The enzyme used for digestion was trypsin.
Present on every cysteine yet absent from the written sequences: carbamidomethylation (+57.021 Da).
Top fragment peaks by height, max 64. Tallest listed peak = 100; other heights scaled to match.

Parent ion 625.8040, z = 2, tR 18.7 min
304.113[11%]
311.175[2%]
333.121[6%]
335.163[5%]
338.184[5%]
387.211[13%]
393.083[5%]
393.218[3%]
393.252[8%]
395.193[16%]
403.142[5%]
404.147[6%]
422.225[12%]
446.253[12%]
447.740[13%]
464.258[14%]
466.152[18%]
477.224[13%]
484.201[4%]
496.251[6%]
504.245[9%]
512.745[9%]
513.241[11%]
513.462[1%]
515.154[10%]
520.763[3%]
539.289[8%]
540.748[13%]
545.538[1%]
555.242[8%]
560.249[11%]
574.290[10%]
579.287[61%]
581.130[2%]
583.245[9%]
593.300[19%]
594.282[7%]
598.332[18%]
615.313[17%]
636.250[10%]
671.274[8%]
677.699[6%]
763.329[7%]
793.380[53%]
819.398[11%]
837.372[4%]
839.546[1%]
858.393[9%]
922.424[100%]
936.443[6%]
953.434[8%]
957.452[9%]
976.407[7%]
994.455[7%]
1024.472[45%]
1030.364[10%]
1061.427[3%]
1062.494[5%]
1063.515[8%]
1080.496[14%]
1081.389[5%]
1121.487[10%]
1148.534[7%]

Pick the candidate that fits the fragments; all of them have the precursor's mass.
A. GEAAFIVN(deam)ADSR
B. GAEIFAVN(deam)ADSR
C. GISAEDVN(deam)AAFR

C - GISAEDVN(deam)AAFR. Matched b and y fragment ions: 0 for A, 0 for B and 8 for C.

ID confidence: 0.99
Fragment matches: 393.218: y(3); 464.258: y(4); 579.287: y(5); 793.380: y(7); 922.424: y(8); 1080.496: y(10); 540.748: y(10)²⁺; 858.393: b(9); 446.253: y(4)-H2O; 1062.494: y(10)-H2O; 311.175: b(4)-H2O; 555.242: b(6)-H2O; 403.142: int(SAED)